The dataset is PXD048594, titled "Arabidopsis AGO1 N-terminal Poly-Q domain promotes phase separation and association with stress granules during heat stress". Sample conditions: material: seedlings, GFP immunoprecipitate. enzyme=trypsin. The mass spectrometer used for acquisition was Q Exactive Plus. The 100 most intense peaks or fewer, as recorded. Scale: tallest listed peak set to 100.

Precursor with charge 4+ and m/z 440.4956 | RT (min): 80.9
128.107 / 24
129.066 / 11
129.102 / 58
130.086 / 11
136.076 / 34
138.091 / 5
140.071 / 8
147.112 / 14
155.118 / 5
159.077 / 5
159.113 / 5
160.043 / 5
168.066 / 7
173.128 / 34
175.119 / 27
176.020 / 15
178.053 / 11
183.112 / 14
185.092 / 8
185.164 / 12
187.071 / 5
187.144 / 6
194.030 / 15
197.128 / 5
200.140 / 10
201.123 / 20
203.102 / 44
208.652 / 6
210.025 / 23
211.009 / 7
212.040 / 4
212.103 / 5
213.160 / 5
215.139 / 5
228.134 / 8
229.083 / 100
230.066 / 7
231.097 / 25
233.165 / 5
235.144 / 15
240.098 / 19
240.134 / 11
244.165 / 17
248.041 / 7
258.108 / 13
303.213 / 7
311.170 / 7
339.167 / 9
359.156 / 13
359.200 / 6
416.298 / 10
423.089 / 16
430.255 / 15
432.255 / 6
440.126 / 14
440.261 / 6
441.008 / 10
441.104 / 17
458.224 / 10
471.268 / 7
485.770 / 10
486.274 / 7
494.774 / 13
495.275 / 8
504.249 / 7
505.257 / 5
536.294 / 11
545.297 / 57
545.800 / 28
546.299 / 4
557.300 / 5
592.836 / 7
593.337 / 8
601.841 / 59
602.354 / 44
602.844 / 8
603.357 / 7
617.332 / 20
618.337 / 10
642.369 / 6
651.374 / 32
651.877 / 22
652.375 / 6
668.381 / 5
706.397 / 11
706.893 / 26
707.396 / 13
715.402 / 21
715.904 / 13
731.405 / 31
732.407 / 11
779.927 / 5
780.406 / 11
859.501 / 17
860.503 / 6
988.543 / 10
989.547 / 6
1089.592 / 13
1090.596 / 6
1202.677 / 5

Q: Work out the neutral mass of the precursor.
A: By the relation M = (m/z − 1.00728) × 4, M is 1757.953 Da.

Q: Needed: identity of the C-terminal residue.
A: R = arginine.

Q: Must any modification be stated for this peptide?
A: Negative.

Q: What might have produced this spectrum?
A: VTEQVLTEKEGELKR
ID confidence: 99%
Competing matches: none in contention

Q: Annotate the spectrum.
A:
| m/z | ion |
|---|---|
| 601.841 | y10^2+ |
| 545.297 | y9^2+ |
| 203.102 | int(TE-CO) |
| 173.128 | a2 |
| 651.374 | y11^2+ |
| 731.405 | y6 |
| 545.800 | y9^2+ isotope |
| 175.119 | y1 |
| 706.893 | y12-NH3^2+ |
| 231.097 | int(TE) |
| 651.877 | y11^2+ isotope |
| 715.402 | y12^2+ |
| 201.123 | b2 |
| 240.098 | int(EQ-H2O) |
| 859.501 | y7 |
| 430.255 | y7^2+ |
| 183.112 | b2-H2O |
| 715.904 | y12^2+ isotope |
| 494.774 | y8^2+ |
| 258.108 | int(EQ) |
| 1089.592 | y9 |
| 359.156 | int(TEQ) |
| 707.396 | y12-NH3^2+ isotope |
| 185.164 | int(VL-CO) |
| 732.407 | y6 isotope |
| 706.397 | y12-H2O^2+ |
| 536.294 | y9-H2O^2+ |
| 458.224 | b4 |
| 416.298 | y3 |
| 200.140 | y3-NH3^2+ |
| 988.543 | y8 |
| 485.770 | y8-H2O^2+ |
| 593.337 | y10-H2O^2+ isotope |
| 228.134 | int(QV) |
| 495.275 | y8^2+ isotope |
| 592.836 | y10-H2O^2+ |
| 303.213 | y2 |
| 486.274 | y8-H2O^2+ isotope |
| 652.375 | y11^2+ 2nd isotope |
| 860.503 | y7 isotope |
| 208.652 | y3^2+ |
| 989.547 | y8 isotope |
| 1090.596 | y9 isotope |
| 642.369 | y11-H2O^2+ |
| 187.144 | int(LT-CO) |
| 197.128 | int(LT-H2O) |
| 187.071 | int(EG) |
| 213.160 | int(VL) |
| 215.139 | int(LT) |
| 159.077 | int(EG-CO) |
| 779.927 | y13^2+ |
| 1202.677 | y10 |
| 546.299 | y9^2+ 2nd isotope |

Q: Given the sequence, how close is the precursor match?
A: The calculated m/z comes out at 440.4954, for an error of +0.5 ppm.